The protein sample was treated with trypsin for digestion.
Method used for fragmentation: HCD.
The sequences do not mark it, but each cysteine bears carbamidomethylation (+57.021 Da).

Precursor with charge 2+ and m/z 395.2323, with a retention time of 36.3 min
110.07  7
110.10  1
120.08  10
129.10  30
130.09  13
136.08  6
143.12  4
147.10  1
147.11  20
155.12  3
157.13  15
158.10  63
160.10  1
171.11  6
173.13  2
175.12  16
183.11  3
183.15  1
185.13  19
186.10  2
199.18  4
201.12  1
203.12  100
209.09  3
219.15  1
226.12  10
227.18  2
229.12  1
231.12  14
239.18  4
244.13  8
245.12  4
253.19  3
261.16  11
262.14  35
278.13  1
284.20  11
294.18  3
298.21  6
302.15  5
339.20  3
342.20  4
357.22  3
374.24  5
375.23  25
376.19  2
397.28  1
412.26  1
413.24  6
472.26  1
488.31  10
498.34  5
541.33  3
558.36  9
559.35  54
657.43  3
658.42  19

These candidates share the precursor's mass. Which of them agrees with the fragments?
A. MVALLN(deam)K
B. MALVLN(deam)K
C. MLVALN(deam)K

Answer: A
Matches among the b and y ions: 8 for A, 4 for B and 4 for C.

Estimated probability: 0.99
Peak assignments: 129.10 y1-H2O; 130.09 y1-NH3; 143.12 internal VA-CO; 147.11 y1; 157.13 internal AL-CO; 171.11 internal VA; 185.13 internal AL; 199.18 internal LL-CO; 201.12 internal LN(deam)-CO; 203.12 a2; 227.18 internal LL; 229.12 internal LN(deam); 231.12 b2; 244.13 y2-H2O; 245.12 y2-NH3; 262.14 y2; 284.20 internal VAL; 298.21 internal ALL; 302.15 b3; 342.20 internal LLN(deam); 357.22 y3-H2O; 375.23 y3; 397.28 internal VALL; 413.24 internal ALLN(deam); 488.31 y4; 559.35 y5; 658.42 y6